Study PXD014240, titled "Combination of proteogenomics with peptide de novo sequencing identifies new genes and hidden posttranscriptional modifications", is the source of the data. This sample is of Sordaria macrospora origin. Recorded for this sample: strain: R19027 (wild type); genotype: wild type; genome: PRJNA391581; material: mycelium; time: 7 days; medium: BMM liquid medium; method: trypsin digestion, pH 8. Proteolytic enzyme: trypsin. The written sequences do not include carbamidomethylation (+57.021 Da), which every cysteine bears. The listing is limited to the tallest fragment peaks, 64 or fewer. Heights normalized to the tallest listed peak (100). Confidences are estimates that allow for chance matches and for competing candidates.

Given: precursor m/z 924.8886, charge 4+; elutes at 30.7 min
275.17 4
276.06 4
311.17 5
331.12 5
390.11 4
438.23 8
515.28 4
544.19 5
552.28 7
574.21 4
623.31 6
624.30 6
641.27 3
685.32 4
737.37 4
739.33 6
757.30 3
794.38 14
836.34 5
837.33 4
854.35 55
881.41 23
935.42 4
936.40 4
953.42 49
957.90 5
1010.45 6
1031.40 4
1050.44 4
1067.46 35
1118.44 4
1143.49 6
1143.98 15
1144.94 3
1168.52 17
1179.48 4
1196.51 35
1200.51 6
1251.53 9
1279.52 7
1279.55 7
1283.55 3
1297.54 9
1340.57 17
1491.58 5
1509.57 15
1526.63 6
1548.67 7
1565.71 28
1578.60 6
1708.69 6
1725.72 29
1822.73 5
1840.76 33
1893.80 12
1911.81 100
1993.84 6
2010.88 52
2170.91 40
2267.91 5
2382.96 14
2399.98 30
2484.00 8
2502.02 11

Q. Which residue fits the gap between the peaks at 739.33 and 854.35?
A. gap=115.02; residue=aspartate (D); residue mass=115.03

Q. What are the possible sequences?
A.
#1 VPNPSEDDVNETNDCVADCPKGDGTESGNANYQK | 0.90
#2 PVNPSEDDVNETNDCVADCPKGDGTESGNANYQK | 0.10

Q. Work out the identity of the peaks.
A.
- y2, 275.17
- int(DC), 276.06
- b3, 311.17
- int(TND), 331.12
- int(NDC), 390.11
- y3, 438.23
- int(PSEDD), 544.19
- y4, 552.28
- y5, 623.31
- b6, 624.30
- b7, 739.33
- y7, 794.38
- b8-H2O, 836.34
- b8-NH3, 837.33
- b8, 854.35
- y8, 881.41
- b9-H2O, 935.42
- b9-NH3, 936.40
- b9, 953.42
- y9, 1010.45
- b10-NH3, 1050.44
- b10, 1067.46
- y11, 1168.52
- b11-NH3, 1179.48
- b11, 1196.51
- y22²⁺, 1200.51
- b12-H2O, 1279.55
- y12, 1283.55
- y13, 1340.57
- b14, 1526.63
- y15, 1565.71
- y17, 1840.76
- y18-H2O, 1893.80
- y18, 1911.81
- y19-NH3, 1993.84
- y19, 2010.88
- y20, 2170.91
- y21-H2O, 2267.91
- y22-NH3, 2382.96
- y22, 2399.98
- y23-NH3, 2484.00